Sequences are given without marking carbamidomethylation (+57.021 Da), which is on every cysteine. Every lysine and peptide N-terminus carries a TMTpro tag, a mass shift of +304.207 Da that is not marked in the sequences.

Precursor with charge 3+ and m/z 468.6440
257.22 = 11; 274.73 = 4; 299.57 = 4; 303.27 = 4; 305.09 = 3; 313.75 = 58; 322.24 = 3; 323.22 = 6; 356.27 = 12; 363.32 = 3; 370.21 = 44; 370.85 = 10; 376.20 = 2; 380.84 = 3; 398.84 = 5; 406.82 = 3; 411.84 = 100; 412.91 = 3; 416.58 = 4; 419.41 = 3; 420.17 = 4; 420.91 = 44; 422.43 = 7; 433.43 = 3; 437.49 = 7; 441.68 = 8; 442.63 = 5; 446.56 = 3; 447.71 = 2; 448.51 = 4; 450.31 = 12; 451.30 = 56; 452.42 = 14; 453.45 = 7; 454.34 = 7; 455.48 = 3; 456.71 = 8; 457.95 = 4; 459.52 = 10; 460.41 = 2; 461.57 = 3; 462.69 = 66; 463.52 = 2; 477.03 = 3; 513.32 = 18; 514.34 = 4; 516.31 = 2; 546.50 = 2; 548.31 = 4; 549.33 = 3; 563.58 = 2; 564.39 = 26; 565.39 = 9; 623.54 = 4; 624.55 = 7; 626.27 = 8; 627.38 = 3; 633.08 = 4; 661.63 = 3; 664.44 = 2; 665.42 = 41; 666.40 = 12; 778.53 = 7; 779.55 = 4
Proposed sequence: AHLLTIK
Probability: 0.99
Other contenders: none found
Modifications: only the fixed ones | Formula: C53[13C]14H116N12[15N]4O15 | Error: -3.9 ppm | Taxon: Homo sapiens | Observed mass: 1402.910 Da | Stretches of unproven order: none
Identified fragments: y(1) +K = 451.30, y(2) +I = 564.39, y(3) +T = 665.42, y(4) +L = 778.53, b(1) +A = 376.20, b(2) +H = 513.32, b(2)(2+) = 257.22, b(3)(2+) +L = 313.75, b(4)(2+) +L = 370.21, b(5)(2+) +T = 420.91, b(5)-H2O(2+) = 411.84, parent-H2O(3+) = 462.69, y(1) isotope = 452.42, b(2) isotope = 514.34, y(2) isotope = 565.39, y(3) isotope = 666.40, y(4) isotope = 779.55

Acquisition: Sample: Homo sapiens. Experimental condition: strain: HEK293A; material: cells; extract: streptavidin pulldown of biotinylated proteins; multiplexed conditions: Galphaq(Q209L)-TurboID, Galphaq(wild type)-TurboID, TurboID-CaaX control. Proteolysis: trypsin. Instrument: Orbitrap Fusion, CID. MS2 resolution: low (0.5 m/z tolerance).